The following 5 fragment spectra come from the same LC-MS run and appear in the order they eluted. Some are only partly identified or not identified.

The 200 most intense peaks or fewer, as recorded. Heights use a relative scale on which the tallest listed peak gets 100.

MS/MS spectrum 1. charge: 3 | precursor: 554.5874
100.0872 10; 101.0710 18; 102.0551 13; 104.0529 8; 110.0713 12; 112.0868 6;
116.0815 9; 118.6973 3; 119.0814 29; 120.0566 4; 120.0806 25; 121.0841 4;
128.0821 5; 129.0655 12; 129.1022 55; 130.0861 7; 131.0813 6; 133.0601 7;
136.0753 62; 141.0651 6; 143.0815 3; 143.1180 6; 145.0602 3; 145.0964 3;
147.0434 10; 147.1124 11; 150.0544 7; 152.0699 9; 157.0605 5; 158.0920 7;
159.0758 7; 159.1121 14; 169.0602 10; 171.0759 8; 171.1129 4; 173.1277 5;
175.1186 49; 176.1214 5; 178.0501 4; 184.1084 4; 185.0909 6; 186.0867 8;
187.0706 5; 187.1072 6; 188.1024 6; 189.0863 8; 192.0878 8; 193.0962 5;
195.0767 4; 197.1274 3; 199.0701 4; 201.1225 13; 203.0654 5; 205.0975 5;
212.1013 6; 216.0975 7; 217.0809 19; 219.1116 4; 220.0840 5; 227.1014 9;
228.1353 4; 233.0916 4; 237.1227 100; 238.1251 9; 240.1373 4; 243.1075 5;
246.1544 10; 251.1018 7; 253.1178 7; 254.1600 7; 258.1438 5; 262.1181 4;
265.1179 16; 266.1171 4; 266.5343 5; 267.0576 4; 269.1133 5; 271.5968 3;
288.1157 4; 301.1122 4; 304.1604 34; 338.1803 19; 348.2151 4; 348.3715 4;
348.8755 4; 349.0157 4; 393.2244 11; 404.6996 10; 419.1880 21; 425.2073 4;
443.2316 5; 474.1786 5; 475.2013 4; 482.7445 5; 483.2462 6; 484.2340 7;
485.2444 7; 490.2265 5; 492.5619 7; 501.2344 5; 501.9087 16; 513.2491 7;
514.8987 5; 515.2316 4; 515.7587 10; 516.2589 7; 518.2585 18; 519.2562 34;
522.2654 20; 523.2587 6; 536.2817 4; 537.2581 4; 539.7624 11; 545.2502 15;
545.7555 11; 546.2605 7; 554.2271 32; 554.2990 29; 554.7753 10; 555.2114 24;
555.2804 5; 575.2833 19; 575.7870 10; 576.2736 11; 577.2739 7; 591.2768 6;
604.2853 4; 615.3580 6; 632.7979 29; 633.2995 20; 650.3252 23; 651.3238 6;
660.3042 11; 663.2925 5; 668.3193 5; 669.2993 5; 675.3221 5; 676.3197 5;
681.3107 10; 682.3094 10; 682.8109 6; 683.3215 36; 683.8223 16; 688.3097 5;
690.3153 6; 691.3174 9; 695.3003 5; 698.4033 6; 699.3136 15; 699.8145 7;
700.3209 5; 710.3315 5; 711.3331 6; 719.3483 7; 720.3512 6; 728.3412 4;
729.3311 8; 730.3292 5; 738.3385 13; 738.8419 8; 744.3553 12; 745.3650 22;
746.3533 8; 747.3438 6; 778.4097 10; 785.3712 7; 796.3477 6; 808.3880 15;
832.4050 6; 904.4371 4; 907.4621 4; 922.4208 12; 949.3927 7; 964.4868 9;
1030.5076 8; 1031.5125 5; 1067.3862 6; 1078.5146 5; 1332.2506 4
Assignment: GQPN(+0.98)GGLDHGGPMPNGR 0.40
Observed mass: 1660.740 Da
Ion assignments: 175.1186 (y1), 632.7979 (y13++), 633.2995 (y13++ isotope), 101.0710 (Q immonium), 110.0713 (H immonium), 922.4208 (y9), 681.3107 (y14-H2O++), 169.0602 (b2-NH3), 186.0867 (b2), 104.0529 (M immonium), 158.0920 (a2), 785.3712 (y8), 711.3331 (y7-NH3), 690.3153 (y14++), 112.0868 (R-NH3 immonium), 176.1214 (y1 isotope), 443.2316 (y4), 604.2853 (y12++), 728.3412 (y7), 266.1171 (b3-NH3)

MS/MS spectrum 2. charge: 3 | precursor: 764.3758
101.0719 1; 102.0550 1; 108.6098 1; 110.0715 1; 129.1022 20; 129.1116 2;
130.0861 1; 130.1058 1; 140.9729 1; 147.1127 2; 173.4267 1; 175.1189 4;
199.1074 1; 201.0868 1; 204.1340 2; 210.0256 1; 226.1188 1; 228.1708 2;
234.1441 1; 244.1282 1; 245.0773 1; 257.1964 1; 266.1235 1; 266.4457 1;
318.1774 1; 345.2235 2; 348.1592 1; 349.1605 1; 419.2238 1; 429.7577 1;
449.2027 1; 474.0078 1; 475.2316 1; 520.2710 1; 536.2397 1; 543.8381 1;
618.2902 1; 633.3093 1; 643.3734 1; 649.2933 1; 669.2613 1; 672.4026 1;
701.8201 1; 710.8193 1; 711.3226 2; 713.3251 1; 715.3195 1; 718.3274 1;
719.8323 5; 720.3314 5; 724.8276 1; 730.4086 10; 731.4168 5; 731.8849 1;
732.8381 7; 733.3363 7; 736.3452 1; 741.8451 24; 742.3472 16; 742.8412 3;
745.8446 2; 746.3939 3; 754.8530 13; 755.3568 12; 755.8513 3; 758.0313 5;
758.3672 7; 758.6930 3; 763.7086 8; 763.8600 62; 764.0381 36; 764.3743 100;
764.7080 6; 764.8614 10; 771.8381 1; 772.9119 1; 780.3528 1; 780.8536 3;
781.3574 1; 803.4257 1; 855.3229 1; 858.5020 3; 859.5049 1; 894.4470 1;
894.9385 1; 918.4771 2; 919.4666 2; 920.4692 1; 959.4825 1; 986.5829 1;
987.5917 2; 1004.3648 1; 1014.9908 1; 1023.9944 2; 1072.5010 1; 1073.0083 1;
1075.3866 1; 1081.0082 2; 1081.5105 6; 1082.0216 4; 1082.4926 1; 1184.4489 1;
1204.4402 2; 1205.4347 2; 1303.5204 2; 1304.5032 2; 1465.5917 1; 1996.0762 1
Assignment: KDEEEDEEAEVKKPLTGGASK with an M+2 precursor 0.99
Bond coverage: 13 of 20; Observed mass: 2290.106 Da (M+2 peak)
Ion assignments: 764.3743 (precursor+++ 2nd isotope), 764.0381 (precursor+++ isotope), 129.1022 (y1-H2O), 730.4086 (y8), 763.7086 (precursor+++), 758.3672 (precursor-NH3+++ isotope), 764.7080 (precursor+++ 3rd isotope), 1081.5105 (y20++ isotope), 758.0313 (precursor-NH3+++), 731.4168 (y8 isotope), 1082.0216 (y20++ 2nd isotope), 780.8536 (b13++ isotope), 858.5020 (y9), 147.1127 (y1), 1204.4402 (b10), 1205.4347 (b10 isotope), 1081.0082 (y20++), 987.5917 (y10 isotope), 1303.5204 (b11), 780.3528 (b13++), 1072.5010 (y20-NH3++), 234.1441 (y2), 986.5829 (y10), 130.0861 (y1-NH3), 226.1188 (b2-H2O), 1004.3648 (b8), 419.2238 (y5), 429.7577 (y9++), 859.5049 (y9 isotope), 102.0550 (E immonium), 771.8381 (b13-NH3++), 1073.0083 (y20-NH3++ isotope), 1014.9908 (y19-NH3++), 1075.3866 (b9), 894.4470 (y17++), 244.1282 (b2), 520.2710 (y6), 130.1058 (y1-H2O isotope), 781.3574 (b13++ 2nd isotope), 643.3734 (y13++)

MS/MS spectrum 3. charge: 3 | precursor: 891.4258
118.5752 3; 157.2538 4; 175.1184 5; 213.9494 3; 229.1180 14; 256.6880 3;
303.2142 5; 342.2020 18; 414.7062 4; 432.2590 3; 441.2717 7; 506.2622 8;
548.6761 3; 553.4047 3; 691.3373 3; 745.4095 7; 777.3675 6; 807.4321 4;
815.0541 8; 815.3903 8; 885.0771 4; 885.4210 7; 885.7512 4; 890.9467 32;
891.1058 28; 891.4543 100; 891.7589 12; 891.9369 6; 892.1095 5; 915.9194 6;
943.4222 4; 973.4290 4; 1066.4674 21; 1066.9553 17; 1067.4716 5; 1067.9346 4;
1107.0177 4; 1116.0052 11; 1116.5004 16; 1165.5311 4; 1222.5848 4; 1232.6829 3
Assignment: VEIVVGEDKENANMSIDHSGDEKR with an M+1 precursor 0.99
Bond coverage: 12 of 23; Observed mass: 2671.256 Da (M+1 peak)
Ion assignments: 1066.4674 (y19++), 342.2020 (b3), 1116.5004 (y20++ isotope), 229.1180 (b2), 1116.0052 (y20++), 815.3903 (y22+++ isotope), 815.0541 (y22+++), 441.2717 (b4), 885.4210 (precursor-NH3+++), 915.9194 (y16++), 303.2142 (y2), 175.1184 (y1), 1165.5311 (y21++), 885.7512 (precursor-NH3+++ isotope), 973.4290 (y17++), 885.0771 (precursor-H2O+++), 943.4222 (y8), 414.7062 (y7++), 432.2590 (y3), 691.3373 (y6)

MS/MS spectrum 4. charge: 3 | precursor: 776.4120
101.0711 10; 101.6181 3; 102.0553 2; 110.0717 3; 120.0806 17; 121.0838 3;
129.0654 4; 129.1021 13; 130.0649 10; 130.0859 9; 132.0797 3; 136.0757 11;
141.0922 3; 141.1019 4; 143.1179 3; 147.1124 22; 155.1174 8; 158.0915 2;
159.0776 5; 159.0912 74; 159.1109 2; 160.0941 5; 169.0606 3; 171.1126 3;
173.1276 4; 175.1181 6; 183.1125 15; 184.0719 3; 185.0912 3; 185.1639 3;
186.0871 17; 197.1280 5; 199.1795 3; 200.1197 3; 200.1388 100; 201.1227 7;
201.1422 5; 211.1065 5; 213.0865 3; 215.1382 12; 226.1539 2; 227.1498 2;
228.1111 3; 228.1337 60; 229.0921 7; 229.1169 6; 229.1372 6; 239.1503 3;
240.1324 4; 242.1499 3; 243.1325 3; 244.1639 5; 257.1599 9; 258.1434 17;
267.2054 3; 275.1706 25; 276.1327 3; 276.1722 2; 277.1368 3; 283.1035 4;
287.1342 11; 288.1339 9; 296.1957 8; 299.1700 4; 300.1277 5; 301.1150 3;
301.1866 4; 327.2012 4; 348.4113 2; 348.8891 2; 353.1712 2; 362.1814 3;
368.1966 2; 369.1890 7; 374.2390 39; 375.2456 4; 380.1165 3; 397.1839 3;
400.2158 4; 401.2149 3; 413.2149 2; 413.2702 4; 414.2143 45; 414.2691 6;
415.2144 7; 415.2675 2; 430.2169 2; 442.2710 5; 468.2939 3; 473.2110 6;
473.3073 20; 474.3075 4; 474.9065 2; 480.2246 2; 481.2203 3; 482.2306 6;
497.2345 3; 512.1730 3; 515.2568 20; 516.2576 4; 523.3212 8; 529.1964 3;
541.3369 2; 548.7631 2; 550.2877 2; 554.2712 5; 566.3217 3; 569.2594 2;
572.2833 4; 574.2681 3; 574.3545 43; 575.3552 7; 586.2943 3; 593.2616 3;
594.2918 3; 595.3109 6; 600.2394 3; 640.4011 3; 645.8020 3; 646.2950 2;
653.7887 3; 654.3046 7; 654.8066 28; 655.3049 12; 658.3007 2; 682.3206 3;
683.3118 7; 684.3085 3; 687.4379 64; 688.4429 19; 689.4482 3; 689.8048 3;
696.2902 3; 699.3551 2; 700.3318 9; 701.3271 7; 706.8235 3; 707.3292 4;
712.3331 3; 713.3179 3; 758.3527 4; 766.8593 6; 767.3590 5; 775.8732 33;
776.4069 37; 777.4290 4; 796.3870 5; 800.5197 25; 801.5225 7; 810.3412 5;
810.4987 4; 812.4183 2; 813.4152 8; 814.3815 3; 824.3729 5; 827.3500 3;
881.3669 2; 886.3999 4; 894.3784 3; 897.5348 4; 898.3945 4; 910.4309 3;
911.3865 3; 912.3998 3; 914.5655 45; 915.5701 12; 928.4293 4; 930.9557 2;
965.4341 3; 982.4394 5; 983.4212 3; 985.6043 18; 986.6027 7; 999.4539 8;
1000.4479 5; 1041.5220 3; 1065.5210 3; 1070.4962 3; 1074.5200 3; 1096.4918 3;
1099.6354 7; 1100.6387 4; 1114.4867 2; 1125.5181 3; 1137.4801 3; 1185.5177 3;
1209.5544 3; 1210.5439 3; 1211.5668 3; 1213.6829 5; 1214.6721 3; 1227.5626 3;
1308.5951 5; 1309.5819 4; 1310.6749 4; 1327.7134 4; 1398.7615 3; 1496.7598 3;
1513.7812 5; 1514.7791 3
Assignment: NLWTGQLDANNNANILTVVQK with an M+1 precursor 0.99
Bond coverage: 19 of 20; Observed mass: 2326.214 Da (M+1 peak)
Ion assignments: 200.1388 (a2), 159.0912 (W immonium), 687.4379 (y6), 228.1337 (b2), 914.5655 (y8), 414.2143 (b3), 574.3545 (y5), 374.2390 (y3), 275.1706 (y2), 800.5197 (y7), 147.1124 (y1), 473.3073 (y4), 515.2568 (b4), 688.4429 (y6 isotope), 985.6043 (y9), 258.1434 (y2-NH3), 186.0871 (internal GQ), 183.1125 (internal TV-H2O), 129.1021 (y1-H2O), 915.5701 (y8 isotope), 215.1382 (internal LT), 287.1342 (internal TGQ), 101.0711 (Q immonium), 288.1339 (internal WT), 700.3318 (b6), 130.0859 (y1-NH3), 257.1599 (y2-H2O), 813.4152 (b7), 201.1227 (internal TV), 801.5225 (y7 isotope), 229.0921 (internal NN), 415.2144 (b3 isotope), 575.3552 (y5 isotope), 1099.6354 (y10), 986.6027 (y9 isotope), 683.3118 (b6-NH3), 229.1372 (b2 isotope), 473.2110 (internal WTGQ), 229.1169 (internal LD), 201.1422 (a2 isotope), 796.3870 (b7-NH3), 160.0941 (W immonium isotope), 1513.7812 (y14), 211.1065 (b2-NH3), 159.0776 (internal TG), 197.1280 (internal LT-H2O), 554.2712 (b5-H2O), 1213.6829 (y11), 300.1277 (internal ANN), 516.2576 (b4 isotope), 1327.7134 (y12), 1100.6387 (y10 isotope), 474.3075 (y4 isotope), 299.1700 (internal GQL), 173.1276 (internal TV-CO), 897.5348 (y8-NH3), 327.2012 (internal VVQ), 400.2158 (internal TGQL), 375.2456 (y3 isotope), 572.2833 (b5), 910.4309 (b8-H2O), 682.3206 (b6-H2O), 1041.5220 (y19-NH3++), 1096.4918 (b10-NH3), 1227.5626 (b11), 1209.5544 (b11-H2O), 301.1150 (internal DAN), 1398.7615 (y13), 397.1839 (b3-NH3), 689.4482 (y6 2nd isotope), 1514.7791 (y14 isotope), 1496.7598 (y14-NH3), 401.2149 (internal LWT), 242.1499 (internal QL), 276.1722 (y2 isotope), 158.0915 (internal GQ-CO), 413.2149 (internal NANI)

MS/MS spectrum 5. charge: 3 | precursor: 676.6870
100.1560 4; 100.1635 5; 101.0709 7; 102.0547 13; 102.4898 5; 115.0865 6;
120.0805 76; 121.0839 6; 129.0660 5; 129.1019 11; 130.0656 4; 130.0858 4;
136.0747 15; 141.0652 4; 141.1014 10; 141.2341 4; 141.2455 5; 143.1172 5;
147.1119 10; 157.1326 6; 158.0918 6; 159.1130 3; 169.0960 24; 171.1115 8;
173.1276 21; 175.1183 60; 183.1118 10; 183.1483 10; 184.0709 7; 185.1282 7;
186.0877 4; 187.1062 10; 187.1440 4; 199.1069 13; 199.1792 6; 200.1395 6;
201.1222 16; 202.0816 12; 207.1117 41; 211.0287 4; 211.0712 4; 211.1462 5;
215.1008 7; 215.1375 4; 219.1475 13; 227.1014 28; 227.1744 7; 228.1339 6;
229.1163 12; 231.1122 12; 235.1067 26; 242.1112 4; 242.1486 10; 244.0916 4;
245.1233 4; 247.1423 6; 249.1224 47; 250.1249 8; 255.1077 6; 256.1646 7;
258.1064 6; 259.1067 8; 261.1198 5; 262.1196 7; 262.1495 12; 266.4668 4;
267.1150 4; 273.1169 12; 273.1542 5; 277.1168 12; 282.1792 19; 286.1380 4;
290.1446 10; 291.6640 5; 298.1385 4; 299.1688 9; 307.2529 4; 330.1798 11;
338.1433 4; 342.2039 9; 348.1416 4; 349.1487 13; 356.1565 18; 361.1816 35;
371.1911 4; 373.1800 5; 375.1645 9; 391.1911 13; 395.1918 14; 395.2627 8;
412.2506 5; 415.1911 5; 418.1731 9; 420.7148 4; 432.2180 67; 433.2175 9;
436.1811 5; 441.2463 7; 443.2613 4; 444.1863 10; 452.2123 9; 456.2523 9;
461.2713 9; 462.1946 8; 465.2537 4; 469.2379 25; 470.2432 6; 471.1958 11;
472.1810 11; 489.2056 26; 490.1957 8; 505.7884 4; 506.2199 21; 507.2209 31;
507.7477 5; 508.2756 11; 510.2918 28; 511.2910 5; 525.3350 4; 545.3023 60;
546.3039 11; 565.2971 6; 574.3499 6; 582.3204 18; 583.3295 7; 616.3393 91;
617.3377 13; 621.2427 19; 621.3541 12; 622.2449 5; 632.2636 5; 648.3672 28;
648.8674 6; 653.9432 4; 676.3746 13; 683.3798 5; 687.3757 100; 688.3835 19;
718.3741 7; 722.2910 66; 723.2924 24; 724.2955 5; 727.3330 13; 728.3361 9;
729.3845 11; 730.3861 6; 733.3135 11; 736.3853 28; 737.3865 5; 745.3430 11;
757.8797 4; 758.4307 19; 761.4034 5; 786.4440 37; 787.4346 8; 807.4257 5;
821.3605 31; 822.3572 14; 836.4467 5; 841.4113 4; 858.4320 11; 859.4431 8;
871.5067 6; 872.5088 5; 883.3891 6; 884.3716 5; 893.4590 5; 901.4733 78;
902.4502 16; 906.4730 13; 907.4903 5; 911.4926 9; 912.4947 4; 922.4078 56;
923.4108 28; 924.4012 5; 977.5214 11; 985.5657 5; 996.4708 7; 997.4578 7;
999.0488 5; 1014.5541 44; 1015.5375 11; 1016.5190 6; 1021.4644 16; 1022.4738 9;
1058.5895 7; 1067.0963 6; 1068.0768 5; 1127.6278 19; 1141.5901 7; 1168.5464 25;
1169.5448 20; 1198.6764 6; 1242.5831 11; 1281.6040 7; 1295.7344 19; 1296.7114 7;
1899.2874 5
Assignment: SFNSAPEPALLDVAAIAADR 0.99
Error: +3.4 ppm; Bond coverage: 17 of 19; Observed mass: 2027.039 Da; Termini: one end was not made by the enzyme
Ion assignments: 687.3757 (y7), 616.3393 (y6), 901.4733 (y9), 120.0805 (F immonium), 432.2180 (y4), 545.3023 (y5), 175.1183 (y1), 1014.5541 (y10), 207.1117 (a2), 786.4440 (y8), 361.1816 (y3), 507.2209 (b5), 648.3672 (y13++), 227.1014 (internal PE), 510.2918 (internal PALLD), 489.2056 (b5-H2O), 235.1067 (b2), 169.0960 (internal AP), 1127.6278 (y11), 282.1792 (internal PAL), 688.3835 (y7 isotope), 1295.7344 (y13), 201.1222 (internal LD-CO), 395.1918 (internal APEP), 617.3377 (y6 isotope), 349.1487 (b3), 199.1069 (internal PE-CO), 102.0547 (E immonium), 202.0816 (internal NS), 273.1169 (y2-NH3), 229.1163 (internal LD), 621.3541 (internal PEPALL), 508.2756 (internal PEPAL), 546.3039 (y5 isotope), 733.3135 (b7), 187.1062 (internal DV-CO), 141.1014 (internal AP-CO), 242.1486 (internal VAA), 290.1446 (y2), 418.1731 (b4-H2O), 433.2175 (y4 isotope), 342.2039 (internal LLD), 171.1115 (internal VA), 490.1957 (b5-NH3), 395.2627 (internal PALL), 227.1744 (internal LL), 185.1282 (internal AL), 184.0709 (internal NS-H2O), 997.4578 (b10-NH3), 215.1008 (internal DV), 262.1196 (internal FN), 256.1646 (internal AAI), 996.4708 (b10-H2O), 158.0918 (y1-NH3), 121.0839 (F immonium isotope), 883.3891 (b9-H2O), 157.1326 (internal AL-CO), 648.8674 (y13++ isotope), 258.1064 (internal AAD), 199.1792 (internal LL-CO), 1198.6764 (y12), 511.2910 (internal PALLD isotope), 143.1172 (internal VA-CO), 415.1911 (y4-NH3), 436.1811 (b4), 884.3716 (b9-NH3), 273.1542 (y5++), 298.1385 (internal APE), 371.1911 (internal IAAD), 286.1380 (internal DVA)

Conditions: Organism of origin: Marchantia polymorpha. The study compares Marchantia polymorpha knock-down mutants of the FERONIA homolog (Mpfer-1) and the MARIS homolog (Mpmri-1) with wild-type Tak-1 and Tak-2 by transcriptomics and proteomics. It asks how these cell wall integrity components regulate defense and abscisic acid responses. The sample: run type: fraction series; material: thallus with rhizoids; pooled conditions: Tak-1, Tak-2, Mpfer-1, Mpmri-1; extract: strong cation exchange fractionation; fraction: SCX fraction 7. Proteins were cut into peptides with trypsin. Measured on Q Exactive Plus (HCD).